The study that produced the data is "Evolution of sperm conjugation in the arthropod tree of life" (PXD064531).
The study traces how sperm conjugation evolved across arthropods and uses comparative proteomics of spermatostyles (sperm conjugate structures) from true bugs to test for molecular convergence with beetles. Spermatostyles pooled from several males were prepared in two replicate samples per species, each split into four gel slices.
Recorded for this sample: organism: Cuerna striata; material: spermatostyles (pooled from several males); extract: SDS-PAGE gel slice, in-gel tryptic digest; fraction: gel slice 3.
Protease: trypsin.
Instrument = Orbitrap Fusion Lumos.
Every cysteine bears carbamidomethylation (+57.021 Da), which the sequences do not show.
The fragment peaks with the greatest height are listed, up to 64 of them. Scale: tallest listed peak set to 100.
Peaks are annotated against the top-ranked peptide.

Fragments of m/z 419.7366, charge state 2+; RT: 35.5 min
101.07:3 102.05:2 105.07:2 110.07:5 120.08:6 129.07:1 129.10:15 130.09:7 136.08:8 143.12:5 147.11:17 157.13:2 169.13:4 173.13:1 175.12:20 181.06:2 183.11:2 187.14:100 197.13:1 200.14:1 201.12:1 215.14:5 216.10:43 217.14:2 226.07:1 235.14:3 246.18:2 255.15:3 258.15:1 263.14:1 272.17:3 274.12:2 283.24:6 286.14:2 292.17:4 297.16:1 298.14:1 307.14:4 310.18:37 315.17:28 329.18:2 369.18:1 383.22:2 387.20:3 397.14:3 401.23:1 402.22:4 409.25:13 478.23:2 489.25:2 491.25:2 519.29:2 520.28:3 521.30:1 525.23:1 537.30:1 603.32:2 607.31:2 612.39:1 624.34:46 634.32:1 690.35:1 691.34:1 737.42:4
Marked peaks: 187.14 [a2] | 624.34 [y5] | 216.10 [internal SQ] | 310.18 [y2] | 315.17 [internal SQV] | 147.11 [y1] | 129.10 [y1-H2O] | 409.25 [y3] | 136.08 [imm Y] | 130.09 [y1-NH3] | 215.14 [b2] | 737.42 [y6] | 292.17 [y2-H2O] | 520.28 [y4-NH3] | 235.14 [internal VY-CO] | 607.31 [y5-NH3] | 519.29 [y4-H2O] | 329.18 [internal ISQ] | 478.23 [internal SQVY] | 183.11 [internal IS-H2O] | 197.13 [b2-H2O] | 537.30 [y4] | 173.13 [internal IS-CO] | 297.16 [internal SQV-H2O] | 201.12 [internal IS] | 263.14 [internal VY]
Best candidate: TISQVYK, 99%
Modifications: none
Elemental formula: C38H63N9O12
Intensity explained: 76%
Backbone bonds with an ion: 6 of 6
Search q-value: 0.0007
Neutral mass: 837.459 Da
Residues the ladder does not order: none